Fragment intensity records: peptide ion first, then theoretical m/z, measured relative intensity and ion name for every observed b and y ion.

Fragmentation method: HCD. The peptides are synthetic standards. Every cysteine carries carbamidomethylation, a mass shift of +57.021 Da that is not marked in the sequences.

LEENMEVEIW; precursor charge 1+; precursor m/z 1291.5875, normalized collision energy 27
617.260	50	b5
746.303	52	b6
845.371	51	b7
974.414	100	b8

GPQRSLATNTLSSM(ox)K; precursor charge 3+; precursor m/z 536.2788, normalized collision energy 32
147.113	49	y1
155.081	32	b2
283.140	9	b3
294.148	14	y2
320.182	8	b6²⁺
355.701	14	b7²⁺
381.180	24	y3
406.225	12	b8²⁺
439.241	19	b4
449.221	6	y8²⁺
463.246	12	b9²⁺
468.212	100	y4
513.770	14	b10²⁺
581.296	62	y5
639.357	26	b6
682.344	46	y6
710.394	56	b7
796.387	26	y7
811.442	22	b8
925.485	18	b9
1026.533	10	b10

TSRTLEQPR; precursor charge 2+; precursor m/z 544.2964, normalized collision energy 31
175.119	89	y1
272.172	49	y2
400.230	100	y3
529.273	32	y4
642.357	18	y5
688.362	81	b6
743.405	72	y6
816.421	76	b7

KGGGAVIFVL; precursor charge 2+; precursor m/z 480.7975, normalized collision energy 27
132.102	20	y1
231.170	17	y2
243.145	1	b3
292.182	3	b7²⁺
365.716	7	b8²⁺
371.204	1	b5
378.239	1	y3
415.250	1	b9²⁺
470.272	11	b6
583.356	55	b7
730.425	100	b8
829.493	33	b9